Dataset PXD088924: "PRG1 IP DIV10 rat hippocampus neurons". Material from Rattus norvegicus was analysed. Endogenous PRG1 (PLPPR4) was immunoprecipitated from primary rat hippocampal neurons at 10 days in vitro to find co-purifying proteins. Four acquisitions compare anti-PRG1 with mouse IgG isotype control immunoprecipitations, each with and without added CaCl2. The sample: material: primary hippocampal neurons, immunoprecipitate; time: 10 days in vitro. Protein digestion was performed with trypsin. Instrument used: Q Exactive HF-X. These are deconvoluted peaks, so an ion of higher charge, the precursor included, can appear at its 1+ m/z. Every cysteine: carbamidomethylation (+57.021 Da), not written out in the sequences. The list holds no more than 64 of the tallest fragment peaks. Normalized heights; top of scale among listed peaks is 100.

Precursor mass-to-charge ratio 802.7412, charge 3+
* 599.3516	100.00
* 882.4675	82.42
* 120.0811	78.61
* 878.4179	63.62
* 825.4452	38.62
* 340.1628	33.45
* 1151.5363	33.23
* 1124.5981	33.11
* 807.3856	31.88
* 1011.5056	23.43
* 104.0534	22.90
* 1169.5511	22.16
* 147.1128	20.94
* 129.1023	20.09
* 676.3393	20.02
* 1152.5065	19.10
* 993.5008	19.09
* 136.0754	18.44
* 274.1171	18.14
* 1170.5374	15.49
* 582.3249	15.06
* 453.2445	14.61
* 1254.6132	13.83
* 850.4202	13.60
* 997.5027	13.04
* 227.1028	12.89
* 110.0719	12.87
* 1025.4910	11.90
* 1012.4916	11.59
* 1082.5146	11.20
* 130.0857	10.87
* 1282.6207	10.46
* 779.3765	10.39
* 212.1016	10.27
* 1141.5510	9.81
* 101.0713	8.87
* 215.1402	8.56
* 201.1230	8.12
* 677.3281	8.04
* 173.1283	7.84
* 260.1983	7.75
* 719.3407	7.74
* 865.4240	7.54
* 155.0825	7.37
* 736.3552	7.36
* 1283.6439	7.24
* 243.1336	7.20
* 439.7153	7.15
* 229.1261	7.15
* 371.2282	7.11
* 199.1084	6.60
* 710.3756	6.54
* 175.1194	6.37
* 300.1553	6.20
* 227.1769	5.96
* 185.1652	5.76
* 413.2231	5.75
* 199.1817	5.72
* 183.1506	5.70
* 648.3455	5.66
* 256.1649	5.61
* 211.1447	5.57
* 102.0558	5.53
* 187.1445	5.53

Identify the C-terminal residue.
It is lysine (K).

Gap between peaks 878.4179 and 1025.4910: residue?
The match is phenylalanine (F): gap 147.0731, residue mass 147.0684.

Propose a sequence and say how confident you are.
  YRDAAVMAFGSILEGPEPNQLK (prob. 99%)

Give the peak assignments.
599.3516 y5 | 882.4675 y8 | 120.0811 imm(F) | 878.4179 b8 | 825.4452 y7 | 340.1628 internal PNQ | 1151.5363 b11-H2O | 1124.5981 y10 | 807.3856 b7 | 1011.5056 y9 | 104.0534 imm(M) | 1169.5511 b11 | 147.1128 y1 | 129.1023 y1-H2O | 676.3393 b6 | 1152.5065 b11-NH3 | 993.5008 y9-H2O | 136.0754 imm(Y) | 582.3249 y5-NH3 | 453.2445 internal PNQL | 850.4202 a8 | 227.1028 internal PE | 1025.4910 b9 | 1082.5146 b10 | 130.0857 y1-NH3 | 1282.6207 b12 | 212.1016 internal PN | 1141.5510 a11 | 101.0713 imm(Q) | 215.1402 internal LE-CO | 201.1230 internal SI | 173.1283 internal SI-CO | 260.1983 y2 | 155.0825 internal GP | 243.1336 internal LE | 439.7153 b8++ | 371.2282 y3-NH3 | 199.1084 internal PE-CO | 710.3756 y6-H2O | 300.1553 internal LEG | 227.1769 internal IL | 413.2231 y7++ | 199.1817 internal IL-CO | 648.3455 a6 | 102.0558 imm(E)

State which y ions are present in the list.
y1, y2, y5, y7, y8, y9 and y10.

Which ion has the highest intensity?
The ion observed at m/z 599.3516 is y5. It represents the last 5 residues (PNQLK), charge 1+.

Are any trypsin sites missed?
No cut occurred after R2, so the count is 1.